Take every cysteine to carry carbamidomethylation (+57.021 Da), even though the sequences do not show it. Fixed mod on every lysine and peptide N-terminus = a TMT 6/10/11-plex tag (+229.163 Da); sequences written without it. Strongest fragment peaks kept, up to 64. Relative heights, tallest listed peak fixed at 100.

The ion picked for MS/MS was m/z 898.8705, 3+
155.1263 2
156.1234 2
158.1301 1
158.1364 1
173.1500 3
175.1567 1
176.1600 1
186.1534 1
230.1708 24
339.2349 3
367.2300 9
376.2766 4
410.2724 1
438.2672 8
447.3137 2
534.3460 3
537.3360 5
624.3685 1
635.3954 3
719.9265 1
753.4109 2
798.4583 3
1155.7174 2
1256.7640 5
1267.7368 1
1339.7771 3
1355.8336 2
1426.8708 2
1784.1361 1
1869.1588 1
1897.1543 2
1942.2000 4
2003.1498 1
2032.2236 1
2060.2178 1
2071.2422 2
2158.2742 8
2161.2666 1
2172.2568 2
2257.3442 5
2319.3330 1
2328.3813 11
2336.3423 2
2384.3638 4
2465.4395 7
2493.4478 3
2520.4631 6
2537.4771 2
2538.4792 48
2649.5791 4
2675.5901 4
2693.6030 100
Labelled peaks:
230.17 whole tag
339.23 a1
367.23 b1
376.28 y1
410.27 a2
438.27 b2
447.31 y2
534.35 y3
537.34 b3
624.37 b4
635.40 y4
719.93 b10++
753.41 b5
798.46 y5
1155.72 y6
1256.76 y7
1339.78 b9
1355.83 y8
1426.87 y9
1784.14 y10
1869.16 a12
1897.15 b12
1942.20 y12
2032.22 a13
2060.22 b13
2071.24 y13
2158.27 y14
2161.27 b14
2257.34 y15
2319.33 b16
2328.38 y16
Rank 1: HAVSEGTKAVTKYTSAK (prob. 0.99)
Modifications: only the fixed ones; Molecular formula: C109[13C]16H208N26[15N]4O34; Intensity explained: 38%; Cleavages seen: 15 of 16; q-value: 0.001; Measured neutral mass: 2693.590 Da; Residues the ladder does not order: G6-T7

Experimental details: The material is from Homo sapiens. Conditions of this sample: strain: iPSC line with NKX2-1 GFP and SFTPC tdTomato reporters; material: iPSC-derived alveolar epithelial type 2 cells; genotype: doxycycline-inducible KRAS G12D in AAVS1; extract: whole proteome; tmt mix: doxycycline vs vehicle. Digestion protease: trypsin. Instrument of acquisition: Q Exactive HF-X. Note that fragments of known charge are reported as if singly charged.